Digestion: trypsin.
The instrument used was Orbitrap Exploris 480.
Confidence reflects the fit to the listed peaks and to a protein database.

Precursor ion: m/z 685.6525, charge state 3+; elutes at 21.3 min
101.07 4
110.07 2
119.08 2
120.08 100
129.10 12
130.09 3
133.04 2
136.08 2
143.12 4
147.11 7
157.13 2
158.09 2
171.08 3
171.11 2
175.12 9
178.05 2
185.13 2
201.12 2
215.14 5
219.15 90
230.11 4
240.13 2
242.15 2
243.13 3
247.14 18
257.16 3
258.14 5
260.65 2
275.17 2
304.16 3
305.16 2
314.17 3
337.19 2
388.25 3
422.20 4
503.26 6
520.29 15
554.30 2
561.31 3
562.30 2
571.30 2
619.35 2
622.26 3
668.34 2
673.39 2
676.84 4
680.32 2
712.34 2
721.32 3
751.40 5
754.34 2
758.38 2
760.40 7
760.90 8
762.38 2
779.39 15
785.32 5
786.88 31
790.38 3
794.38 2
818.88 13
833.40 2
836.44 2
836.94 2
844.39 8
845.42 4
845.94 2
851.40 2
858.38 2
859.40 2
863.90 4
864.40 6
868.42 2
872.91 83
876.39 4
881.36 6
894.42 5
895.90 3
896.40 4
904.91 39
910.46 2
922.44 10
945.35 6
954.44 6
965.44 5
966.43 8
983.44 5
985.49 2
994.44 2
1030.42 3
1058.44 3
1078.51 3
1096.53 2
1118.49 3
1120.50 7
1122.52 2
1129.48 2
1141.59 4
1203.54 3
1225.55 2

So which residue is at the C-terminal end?
Arginine, i.e. R.

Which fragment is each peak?
imm F 120.08
imm C(cam) 133.04
y1-NH3 158.09
y1 175.12
a2 219.15
b2 247.14
y4²⁺ 260.65
b3 304.16
y2-NH3 305.16
y4-NH3 503.26
y4 520.29
y5 619.35
y13-CH4SO²⁺ 758.38
y6 779.39
y14-CH4SO²⁺ 786.88
y13²⁺ 790.38
y14²⁺ 818.88
y15-CH4SO²⁺ 844.39
b16-H2O²⁺ 858.38
y16-CH4SO²⁺ 872.91
y15²⁺ 876.39
y7 894.42
y16-H2O²⁺ 895.90
y16-H2O²⁺ isotope 896.40
y16²⁺ 904.91
y17-CH4SO²⁺ 922.44
y17²⁺ 954.44
y9 1120.50
y10-CH4SO 1203.54

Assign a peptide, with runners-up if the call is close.
1. FVGDGGVRM[+15.9949]PEDC[+57.0215]VPTFR [99%]
Probable second peptide in the scan: ELALC[+57.0215]YGGM[+15.9949]ADR, 2+, precursor 686.31. Ions: b2 243.13, b3 314.17, y6 622.26, y7 785.32, y8 945.35, y9 1058.44